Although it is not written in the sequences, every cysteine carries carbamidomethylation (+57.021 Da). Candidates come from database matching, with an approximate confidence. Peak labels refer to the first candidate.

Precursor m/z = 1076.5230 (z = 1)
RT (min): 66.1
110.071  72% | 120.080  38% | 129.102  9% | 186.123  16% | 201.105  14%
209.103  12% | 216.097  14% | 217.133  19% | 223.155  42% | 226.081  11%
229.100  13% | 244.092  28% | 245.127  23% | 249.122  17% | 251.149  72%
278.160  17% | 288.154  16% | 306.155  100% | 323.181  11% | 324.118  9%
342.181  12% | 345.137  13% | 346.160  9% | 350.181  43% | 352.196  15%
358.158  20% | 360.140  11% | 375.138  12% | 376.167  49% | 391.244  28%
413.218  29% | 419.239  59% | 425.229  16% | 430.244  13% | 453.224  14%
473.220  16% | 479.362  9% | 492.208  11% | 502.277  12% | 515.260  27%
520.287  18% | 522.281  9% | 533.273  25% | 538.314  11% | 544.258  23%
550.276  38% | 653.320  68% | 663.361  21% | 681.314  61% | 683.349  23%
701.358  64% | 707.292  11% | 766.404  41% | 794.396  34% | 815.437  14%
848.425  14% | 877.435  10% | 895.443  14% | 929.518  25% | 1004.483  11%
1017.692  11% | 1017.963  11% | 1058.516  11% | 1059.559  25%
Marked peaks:
m/z 533.273: y4
m/z 701.358: y6
m/z 848.425: y7
m/z 229.100: b2
m/z 376.167: b3
m/z 473.220: b4
m/z 544.258: b5
m/z 681.314: b6
m/z 794.396: b7
m/z 895.443: b8
m/z 515.260: y4-H2O
m/z 683.349: y6-H2O
m/z 877.435: b8-H2O
m/z 201.105: a2
m/z 653.320: a6
m/z 766.404: a7
m/z 1058.516: parent-H2O
m/z 306.155: internal PAH
m/z 342.181: internal PFP
m/z 352.196: internal HLT
m/z 413.218: internal PFPA
m/z 419.239: internal PAHL
m/z 453.224: internal FPAH
m/z 520.287: internal PAHLT
m/z 550.276: internal PFPAH
m/z 663.361: internal PFPAHL
m/z 110.071: imm. H
m/z 120.080: imm. F
Call: MPFPAHLTY
Reliability: confident, 99%
Other candidates: none
Modifications: none | Molecular formula: C52H73N11O12S | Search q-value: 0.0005

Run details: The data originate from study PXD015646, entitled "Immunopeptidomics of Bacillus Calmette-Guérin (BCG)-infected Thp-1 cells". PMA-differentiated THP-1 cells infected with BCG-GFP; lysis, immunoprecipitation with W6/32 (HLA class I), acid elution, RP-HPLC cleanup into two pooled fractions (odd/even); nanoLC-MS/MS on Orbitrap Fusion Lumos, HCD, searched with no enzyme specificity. Recorded for this sample: organism: Homo sapiens infected with Mycobacterium bovis BCG; strain: THP-1; material: macrophage-like cells (PMA-differentiated); treatment: infection with BCG-GFP; extract: HLA class I-bound peptides (W6/32 immunoprecipitation); fraction: pooled odd HPLC fractions. Which protease was used? None; the peptides were measured undigested. Instrument for these spectra: Orbitrap Fusion Lumos.